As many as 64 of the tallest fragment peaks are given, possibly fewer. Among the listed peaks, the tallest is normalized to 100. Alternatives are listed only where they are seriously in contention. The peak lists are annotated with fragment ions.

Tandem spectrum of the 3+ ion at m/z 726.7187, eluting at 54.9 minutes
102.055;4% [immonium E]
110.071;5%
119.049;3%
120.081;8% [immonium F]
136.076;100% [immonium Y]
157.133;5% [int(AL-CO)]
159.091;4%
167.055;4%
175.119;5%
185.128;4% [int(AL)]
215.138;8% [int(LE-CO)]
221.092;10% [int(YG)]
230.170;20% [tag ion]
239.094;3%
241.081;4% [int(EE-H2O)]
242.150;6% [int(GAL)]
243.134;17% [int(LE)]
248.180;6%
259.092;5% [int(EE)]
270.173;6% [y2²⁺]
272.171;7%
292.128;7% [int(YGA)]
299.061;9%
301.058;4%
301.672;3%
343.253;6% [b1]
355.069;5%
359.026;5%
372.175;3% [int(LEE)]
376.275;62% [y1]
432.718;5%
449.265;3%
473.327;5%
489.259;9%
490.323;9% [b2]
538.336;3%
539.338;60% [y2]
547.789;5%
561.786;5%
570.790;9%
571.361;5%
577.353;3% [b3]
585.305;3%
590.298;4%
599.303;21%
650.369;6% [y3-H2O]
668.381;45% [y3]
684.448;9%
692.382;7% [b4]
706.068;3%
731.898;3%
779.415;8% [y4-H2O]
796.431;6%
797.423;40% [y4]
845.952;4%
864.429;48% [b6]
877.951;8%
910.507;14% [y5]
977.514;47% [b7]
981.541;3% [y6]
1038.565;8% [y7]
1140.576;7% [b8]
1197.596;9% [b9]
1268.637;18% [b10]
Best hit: [+229.1629]-LFSN[+0.9840]GDLYGALEEYK[+229.1629]
Probability correct: 99%
Modifications: a TMT 6/10/11-plex tag on the N-terminus, deamidation on N4 and a TMT 6/10/11-plex tag on K15
Molecular formula: C95[13C]8H154N18[15N]2O31
Theoretical neutral mass: 2177.1298 Da
Precursor error: +2.1 ppm
Share of listed intensity explained: 78%
Backbone bonds with an ion: 13 of 14
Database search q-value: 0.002
Neutral mass: 2177.134 Da

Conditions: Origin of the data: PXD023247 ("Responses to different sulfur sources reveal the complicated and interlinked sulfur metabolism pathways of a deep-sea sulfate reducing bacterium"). The sample analysed here came from Oceanidesulfovibrio marinus. Sample conditions: run type: fraction series; strain: CS1; material: cells. The peptides result from digestion with trypsin. The spectra come from Q Exactive Plus, and fragmentation was by HCD.